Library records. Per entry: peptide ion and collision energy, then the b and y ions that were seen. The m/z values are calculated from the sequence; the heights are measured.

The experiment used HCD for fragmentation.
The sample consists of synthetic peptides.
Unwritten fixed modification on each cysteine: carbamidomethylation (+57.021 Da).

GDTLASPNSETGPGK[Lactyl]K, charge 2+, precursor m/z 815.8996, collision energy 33
1244.612, 37 = y12 / 1173.575, 60 = y11 / 1086.543, 100 = y10 / 989.490, 11 = y9 / 875.447, 15 = y8
788.415, 5 = y7 / 659.372, 28 = y6 / 558.325, 30 = y5 / 545.257, 8 = b6 / 543.775, 13 = y10²⁺
501.303, 28 = y4 / 458.225, 8 = b5 / 404.250, 2 = y3 / 387.187, 7 = b4 / 347.229, 5 = y2
274.103, 49 = b3 / 173.056, 2 = b2 / 147.113, 10 = y1

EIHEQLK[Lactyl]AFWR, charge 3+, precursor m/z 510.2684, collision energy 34
892.504, 3 = y6 / 779.420, 26 = y5 / 750.378, 17 = b6 / 637.294, 21 = b5 / 579.304, 100 = y4
509.235, 10 = b4 / 508.267, 35 = y3 / 380.193, 13 = b3 / 361.198, 16 = y2 / 254.637, 2 = y3²⁺
175.119, 19 = y1

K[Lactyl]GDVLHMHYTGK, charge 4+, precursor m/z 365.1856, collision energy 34
873.404, 5 = y7 / 853.424, 9 = b7 / 736.345, 27 = y6 / 722.383, 11 = b6 / 605.304, 17 = y5
585.324, 9 = b5 / 493.747, 7 = y8²⁺ / 472.240, 8 = b4 / 468.245, 26 = y4 / 437.205, 36 = y7²⁺
373.172, 85 = b3 / 305.182, 46 = y3 / 258.145, 24 = b2 / 204.134, 59 = y2 / 147.113, 100 = y1

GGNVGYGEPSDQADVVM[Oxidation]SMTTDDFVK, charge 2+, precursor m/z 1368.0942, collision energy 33
1190.507, 42 = y10 / 1043.471, 51 = y9 / 825.399, 55 = y7 / 724.351, 29 = y6 / 623.304, 35 = y5
508.277, 65 = y4 / 393.250, 25 = y3 / 328.162, 32 = b4 / 246.181, 31 = y2 / 229.093, 100 = b3
147.113, 36 = y1

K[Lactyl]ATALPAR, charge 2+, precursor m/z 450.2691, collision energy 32
725.419, 1 = b7 / 699.415, 40 = y7 / 628.378, 100 = y6 / 557.329, 3 = b5 / 527.330, 26 = y5
456.293, 21 = y4 / 444.245, 4 = b4 / 373.208, 16 = b3 / 363.213, 1 = b7²⁺ / 343.209, 43 = y3
314.692, 1 = y6²⁺ / 272.160, 30 = b2 / 264.169, 1 = y5²⁺ / 246.156, 1 = y2 / 228.650, 1 = y4²⁺
175.119, 17 = y1

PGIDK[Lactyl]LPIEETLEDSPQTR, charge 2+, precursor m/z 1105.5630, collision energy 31
1942.960, 4 = y16 / 1934.959, 1 = b17 / 1827.933, 4 = y15 / 1627.817, 12 = y14 / 1622.816, 6 = b14
1514.733, 100 = y13 / 1417.681, 4 = y12 / 1304.596, 10 = y11 / 1265.662, 1 = b11 / 1175.554, 9 = y10
1057.037, 12 = y18²⁺ / 1046.511, 8 = y9 / 1035.572, 1 = b9 / 1018.507, 1 = b18²⁺ / 945.464, 5 = y8
906.529, 9 = b8 / 903.954, 3 = b16²⁺ / 832.380, 3 = y7 / 814.412, 2 = y14²⁺ / 793.445, 8 = b7
757.870, 4 = y13²⁺ / 709.344, 1 = y12²⁺ / 703.337, 9 = y6 / 696.393, 97 = b6 / 588.310, 26 = y5
583.309, 56 = b5 / 501.278, 14 = y4 / 404.225, 1 = y3 / 383.193, 37 = b4 / 276.167, 4 = y2
268.166, 11 = b3 / 175.119, 24 = y1